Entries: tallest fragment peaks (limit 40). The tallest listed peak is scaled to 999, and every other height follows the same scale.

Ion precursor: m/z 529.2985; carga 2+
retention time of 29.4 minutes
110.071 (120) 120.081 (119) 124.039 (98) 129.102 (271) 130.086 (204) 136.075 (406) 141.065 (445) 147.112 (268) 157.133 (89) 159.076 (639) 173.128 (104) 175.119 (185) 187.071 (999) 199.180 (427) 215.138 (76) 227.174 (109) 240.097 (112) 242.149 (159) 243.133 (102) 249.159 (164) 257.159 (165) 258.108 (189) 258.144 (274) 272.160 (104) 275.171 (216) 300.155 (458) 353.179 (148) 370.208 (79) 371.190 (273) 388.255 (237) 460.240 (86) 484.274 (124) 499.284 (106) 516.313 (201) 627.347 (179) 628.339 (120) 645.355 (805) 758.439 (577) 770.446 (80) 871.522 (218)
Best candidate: GELIEQLQK
Confidence: firm, 99%
PTMs: none; Molecular formula: C46H80N12O16; Monoisotopic mass: 1056.5815 Da; Matched intensity: 79%; Backbone bonds with an ion: 7 of 8; Measured neutral mass: 1056.582 Da; Residues whose order the peaks leave open: G1-E2
Interpreted peaks: 129.102 -> y1-H2O, 130.086 -> y1-NH3, 147.112 -> y1, 159.076 -> a2, 187.071 -> b2, 199.180 -> internal LI-CO, 215.138 -> internal EL-CO, 227.174 -> internal LI, 240.097 -> internal EQ-H2O, 242.149 -> internal QL, 243.133 -> internal EL, 257.159 -> y2-H2O, 258.108 -> internal EQ, 258.144 -> y2-NH3, 272.160 -> a3, 275.171 -> y2, 300.155 -> b3, 353.179 -> internal IEQ-H2O, 370.208 -> internal QLQ, 371.190 -> internal IEQ, 388.255 -> y3, 484.274 -> internal LIEQ, 499.284 -> y4-NH3, 516.313 -> y4, 627.347 -> y5-H2O, 645.355 -> y5, 758.439 -> y6, 871.522 -> y7

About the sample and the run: Digestion was done with trypsin. MS/MS on Q Exactive, fragmentation by HCD.